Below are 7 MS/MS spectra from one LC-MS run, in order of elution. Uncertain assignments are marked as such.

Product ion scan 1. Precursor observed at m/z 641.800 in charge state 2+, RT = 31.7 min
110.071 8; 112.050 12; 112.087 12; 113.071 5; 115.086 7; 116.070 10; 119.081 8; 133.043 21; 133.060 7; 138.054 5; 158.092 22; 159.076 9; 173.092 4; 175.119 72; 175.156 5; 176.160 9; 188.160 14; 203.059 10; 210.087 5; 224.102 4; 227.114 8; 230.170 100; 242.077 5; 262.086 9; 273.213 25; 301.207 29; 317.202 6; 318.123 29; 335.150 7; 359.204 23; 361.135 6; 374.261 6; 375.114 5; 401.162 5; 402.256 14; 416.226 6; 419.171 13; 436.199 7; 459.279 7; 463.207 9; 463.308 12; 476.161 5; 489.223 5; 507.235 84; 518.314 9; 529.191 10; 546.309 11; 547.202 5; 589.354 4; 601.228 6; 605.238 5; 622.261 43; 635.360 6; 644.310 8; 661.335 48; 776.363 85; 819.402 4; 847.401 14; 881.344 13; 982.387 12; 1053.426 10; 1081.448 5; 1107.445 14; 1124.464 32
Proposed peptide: [TMT6plex]-ATGSDDATC[Carbamidomethyl]R (99%)
Mods: a TMT 6/10/11-plex tag on the N-terminus and carbamidomethylation on C9; Monoisotopic mass: 1281.5822 Da; Intensity explained: 72%
Annotation: y1+ +R (175.119), y2+ +C[Carbamidomethyl] (335.150), y3+ +T (436.199), y4+ +A (507.235), y5+ +D (622.261), y8+ +GSD (881.344), y9+ +T (982.387), b1+ +[TMT6plex]-A (301.207), b2+ +T (402.256), b3+ +G (459.279), b4+ +S (546.309), b5+ +D (661.335), b6+ +D (776.363), b7+ +A (847.401), y1-NH3+ (158.092), y2-NH3+ (318.123), y3-NH3+ (419.171), y4-H2O+ (489.223), y5-NH3+ (605.238), a1+ (273.213), a2+ (374.261), a4+ (518.314), a7+ (819.402), internal TG (159.076), internal AT (173.092), internal TC[Carbamidomethyl] (262.086), internal TGSD (361.135), internal GSDD (375.114), Imm-R-NH3 (112.087), Imm-C(cam) (133.043), intact tag (230.170)

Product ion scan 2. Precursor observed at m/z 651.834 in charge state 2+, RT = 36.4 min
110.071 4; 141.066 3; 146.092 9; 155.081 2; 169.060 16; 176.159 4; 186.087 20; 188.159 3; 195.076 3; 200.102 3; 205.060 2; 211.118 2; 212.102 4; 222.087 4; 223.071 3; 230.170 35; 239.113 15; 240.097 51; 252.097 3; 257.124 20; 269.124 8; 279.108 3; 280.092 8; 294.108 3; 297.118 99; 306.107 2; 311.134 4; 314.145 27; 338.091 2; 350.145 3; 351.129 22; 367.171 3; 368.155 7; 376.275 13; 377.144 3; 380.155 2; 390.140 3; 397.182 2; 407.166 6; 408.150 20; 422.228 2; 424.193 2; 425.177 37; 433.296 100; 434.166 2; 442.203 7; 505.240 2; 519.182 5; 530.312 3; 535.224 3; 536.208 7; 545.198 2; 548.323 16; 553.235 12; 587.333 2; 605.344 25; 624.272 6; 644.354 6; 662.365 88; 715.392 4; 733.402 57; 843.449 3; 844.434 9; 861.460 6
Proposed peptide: QGQQQAGGDGK[TMT6plex] (99%)
Mods: a TMT 6/10/11-plex tag on K11; Monoisotopic mass: 1301.6527 Da; Intensity explained: 72%
Annotation: y1+ +K[TMT6plex] (376.275), y2+ +G (433.296), y3+ +D (548.323), y4+ +G (605.344), y5+ +G (662.365), y6+ +A (733.402), y7+ +Q (861.460), b2+ +QG (186.087), b3+ +Q (314.145), b4+ +Q (442.203), y3-H2O+ (530.312), y4-H2O+ (587.333), y5-H2O+ (644.354), y6-H2O+ (715.392), y7-H2O+ (843.449), y7-NH3+ (844.434), y7-H2O++ (422.228), b2-NH3+ (169.060), b3-NH3+ (297.118), b4-H2O+ (424.193), b4-NH3+ (425.177), b5-NH3+ (553.235), b6-NH3+ (624.272), internal QA (200.102), internal QQ (257.124), intact tag (230.170)

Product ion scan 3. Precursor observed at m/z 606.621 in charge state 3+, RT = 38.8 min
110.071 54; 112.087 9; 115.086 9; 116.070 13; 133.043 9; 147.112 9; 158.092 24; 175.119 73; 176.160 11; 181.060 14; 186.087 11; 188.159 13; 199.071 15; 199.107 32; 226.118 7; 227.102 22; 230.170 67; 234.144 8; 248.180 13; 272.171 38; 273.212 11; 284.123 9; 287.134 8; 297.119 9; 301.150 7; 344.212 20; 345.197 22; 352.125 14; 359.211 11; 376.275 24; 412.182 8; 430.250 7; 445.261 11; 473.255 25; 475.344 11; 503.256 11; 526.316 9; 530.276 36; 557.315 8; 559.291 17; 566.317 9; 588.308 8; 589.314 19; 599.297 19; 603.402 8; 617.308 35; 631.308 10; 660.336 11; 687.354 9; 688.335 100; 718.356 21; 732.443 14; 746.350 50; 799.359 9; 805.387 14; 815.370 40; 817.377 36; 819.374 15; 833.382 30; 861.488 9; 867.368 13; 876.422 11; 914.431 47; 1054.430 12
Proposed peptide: [TMT6plex]-NEGSESAPEGQAQQ[Deamidated]R (95%) or [TMT6plex]-NEGSESAPEGQAQ[Deamidated]QR (5%)
The fragments leave the site open.
Mods: a TMT 6/10/11-plex tag on the N-terminus and deamidation on Q14; Monoisotopic mass: 1816.8390 Da; Intensity explained: 61%
Annotation under the best match: y1+ +R (175.119), y4+ +AQQ[Deamidated] (503.256), y5+ +Q (631.308), y6+ +G (688.335), y7+ +E (817.377), y8+ +P (914.431), b1+ +[TMT6plex]-N (344.212), b2+ +E (473.255), b3+ +G (530.276), b4+ +S (617.308), b5+ +E (746.350), b6+ +S (833.382), y1-NH3+ (158.092), y2-NH3+ (287.134), b4-H2O+ (599.297), b6-H2O+ (815.370), a2+ (445.261), a4+ (589.314), a5+ (718.356), a6+ (805.387), internal GQ (186.087), internal PE-CO (199.107), internal PE (227.102), internal PEG (284.123), internal PEGQ (412.182), Imm-R-NH3 (112.087), intact tag (230.170)

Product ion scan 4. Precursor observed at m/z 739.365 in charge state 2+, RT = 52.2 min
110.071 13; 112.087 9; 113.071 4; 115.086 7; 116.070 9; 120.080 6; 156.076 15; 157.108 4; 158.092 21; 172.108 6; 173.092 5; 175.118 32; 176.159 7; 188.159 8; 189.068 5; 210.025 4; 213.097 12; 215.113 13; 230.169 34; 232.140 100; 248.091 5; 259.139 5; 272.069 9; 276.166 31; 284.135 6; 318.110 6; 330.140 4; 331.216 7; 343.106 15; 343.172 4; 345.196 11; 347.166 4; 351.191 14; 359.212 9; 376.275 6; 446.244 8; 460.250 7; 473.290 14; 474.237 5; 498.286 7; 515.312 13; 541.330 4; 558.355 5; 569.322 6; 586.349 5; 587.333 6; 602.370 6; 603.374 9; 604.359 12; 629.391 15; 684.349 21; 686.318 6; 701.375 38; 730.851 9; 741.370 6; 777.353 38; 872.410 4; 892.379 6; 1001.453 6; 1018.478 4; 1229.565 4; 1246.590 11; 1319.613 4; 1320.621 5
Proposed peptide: [TMT6plex]-ERAN[Deamidated]GMELDGR (99%)
Mods: a TMT 6/10/11-plex tag on the N-terminus and deamidation on N4; Monoisotopic mass: 1476.7194 Da; Intensity explained: 60%
Annotation: y1+ +R (175.118), y2+ +G (232.140), y3+ +D (347.166), y4+ +L (460.250), y7+ +GME (777.353), y8+ +N[Deamidated] (892.379), b1+ +[TMT6plex]-E (359.212), b2+ +R (515.312), b3+ +A (586.349), b4+ +N[Deamidated] (701.375), b7+ +GME (1018.478), b9+ +LD (1246.590), y1-H2O+ (157.108), y1-NH3+ (158.092), y2-NH3+ (215.113), y3-NH3+ (330.140), b2-NH3+ (498.286), b3-NH3+ (569.322), b4-NH3+ (684.349), b5-NH3+ (741.370), b6-NH3+ (872.410), b7-NH3+ (1001.453), b9-NH3+ (1229.565), a1+ (331.216), a3+ (558.355), parent-NH3++ (730.851), internal GM (189.068), internal GME (318.110), internal RAN[Deamidated] (343.172), Imm-R-NH3 (112.087), intact tag (230.169)

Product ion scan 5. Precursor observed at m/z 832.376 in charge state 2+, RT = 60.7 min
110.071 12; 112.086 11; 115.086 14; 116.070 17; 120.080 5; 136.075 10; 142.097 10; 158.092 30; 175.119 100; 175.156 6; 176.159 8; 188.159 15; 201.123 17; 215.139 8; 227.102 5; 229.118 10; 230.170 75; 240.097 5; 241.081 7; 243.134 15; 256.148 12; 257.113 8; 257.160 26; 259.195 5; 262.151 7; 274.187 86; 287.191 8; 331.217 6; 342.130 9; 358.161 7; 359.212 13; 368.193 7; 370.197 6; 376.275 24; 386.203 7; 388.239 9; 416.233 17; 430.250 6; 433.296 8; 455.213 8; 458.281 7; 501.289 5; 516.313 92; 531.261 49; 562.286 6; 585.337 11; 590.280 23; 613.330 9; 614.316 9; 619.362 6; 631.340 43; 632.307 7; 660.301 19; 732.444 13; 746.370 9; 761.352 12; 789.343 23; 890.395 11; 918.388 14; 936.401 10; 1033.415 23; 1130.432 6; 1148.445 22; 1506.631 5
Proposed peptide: [TMT6plex]-GEDEEEN[Deamidated]N[Deamidated]LEVR (99%)
Mods: a TMT 6/10/11-plex tag on the N-terminus, deamidation on N7 and deamidation on N8; Monoisotopic mass: 1662.7423 Da; Intensity explained: 71%
Annotation: y1+ +R (175.119), y2+ +V (274.187), y4+ +LE (516.313), y5+ +N[Deamidated] (631.340), y6+ +N[Deamidated] (746.370), b1+ +[TMT6plex]-G (287.191), b2+ +E (416.233), b3+ +D (531.261), b4+ +E (660.301), b5+ +E (789.343), b6+ +E (918.388), b7+ +N[Deamidated] (1033.415), b8+ +N[Deamidated] (1148.445), y1-NH3+ (158.092), y2-NH3+ (257.160), y3-NH3+ (386.203), y5-H2O+ (613.330), y5-NH3+ (614.316), b8-H2O+ (1130.432), a1+ (259.195), a2+ (388.239), a4+ (632.307), a5+ (761.352), a6+ (890.395), internal N[Deamidated]L-CO (201.123), internal LE-CO (215.139), internal N[Deamidated]L (229.118), internal LE (243.134), internal N[Deamidated]LE (358.161), Imm-R-NH3 (112.086), intact tag (230.170)

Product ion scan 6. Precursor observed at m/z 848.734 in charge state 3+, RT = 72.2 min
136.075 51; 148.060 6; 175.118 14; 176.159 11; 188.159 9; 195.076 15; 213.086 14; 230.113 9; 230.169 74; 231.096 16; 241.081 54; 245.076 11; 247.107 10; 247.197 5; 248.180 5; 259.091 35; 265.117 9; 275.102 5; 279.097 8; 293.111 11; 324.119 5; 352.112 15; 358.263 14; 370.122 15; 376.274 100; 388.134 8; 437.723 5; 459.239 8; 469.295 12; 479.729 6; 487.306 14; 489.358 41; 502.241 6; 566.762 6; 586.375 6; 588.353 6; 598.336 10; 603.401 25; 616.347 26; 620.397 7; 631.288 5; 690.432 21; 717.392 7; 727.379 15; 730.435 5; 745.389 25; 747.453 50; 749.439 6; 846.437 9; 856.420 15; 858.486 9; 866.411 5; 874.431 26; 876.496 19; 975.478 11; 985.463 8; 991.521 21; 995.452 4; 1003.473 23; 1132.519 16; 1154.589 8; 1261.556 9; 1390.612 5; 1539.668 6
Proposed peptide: [TMT6plex]-KEEEEEEEEYDEGSNLK[TMT6plex] (80%) or K[TMT6plex]EEEEEEEEYDEGSNLK[TMT6plex] (15%)
The fragments leave the site open.
Annotation under the best match: y1+ +K[TMT6plex] (376.274), y2+ +L (489.358), y3+ +N (603.401), y4+ +S (690.432), y5+ +G (747.453), y6+ +E (876.496), y7+ +D (991.521), y8+ +Y (1154.589), b1+ +[TMT6plex]-K (358.263), b2+ +E (487.306), b3+ +E (616.347), b4+ +E (745.389), b5+ +E (874.431), b5++ (437.723), b6+ +E (1003.473), b6++ (502.241), b7+ +E (1132.519), b7++ (566.762), b8+ +E (1261.556), b8++ (631.288), b9+ +E (1390.612), y3-NH3+ (586.375), y6-H2O+ (858.486), b2-H2O+ (469.295), b3-H2O+ (598.336), b4-H2O+ (727.379), b5-H2O+ (856.420), b6-H2O+ (985.463), a3+ (588.353), a4+ (717.392), a5+ (846.437), a6+ (975.478), internal EE-CO (231.096), internal EE-H2O (241.081), internal DE (245.076), internal EE (259.091), internal EY-CO (265.117), internal EY-H2O (275.102), internal YD (279.097), internal EY (293.111), internal EEE-H2O (370.122), internal EEE (388.134), Imm-Y (136.075), intact tag (230.169)

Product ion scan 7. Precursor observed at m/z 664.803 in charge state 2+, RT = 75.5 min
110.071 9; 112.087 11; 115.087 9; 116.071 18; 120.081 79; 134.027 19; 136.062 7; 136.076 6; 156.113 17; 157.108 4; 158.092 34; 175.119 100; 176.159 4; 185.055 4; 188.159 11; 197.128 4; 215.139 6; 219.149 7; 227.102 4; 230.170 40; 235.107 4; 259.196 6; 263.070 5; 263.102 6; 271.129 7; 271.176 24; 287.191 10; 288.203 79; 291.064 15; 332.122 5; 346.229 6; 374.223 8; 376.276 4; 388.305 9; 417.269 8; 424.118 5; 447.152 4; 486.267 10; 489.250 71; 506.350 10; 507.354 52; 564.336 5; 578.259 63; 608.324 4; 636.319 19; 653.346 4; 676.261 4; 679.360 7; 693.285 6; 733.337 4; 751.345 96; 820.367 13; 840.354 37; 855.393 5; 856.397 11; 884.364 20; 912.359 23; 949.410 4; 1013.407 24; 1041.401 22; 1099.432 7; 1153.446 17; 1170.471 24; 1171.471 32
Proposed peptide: no peptide assigned

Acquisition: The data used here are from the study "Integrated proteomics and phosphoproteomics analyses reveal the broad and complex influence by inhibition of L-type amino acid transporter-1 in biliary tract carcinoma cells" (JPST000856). The sample was obtained from Homo sapiens. Proteins were cut into peptides with trypsin. The instrument in this experiment was Q Exactive.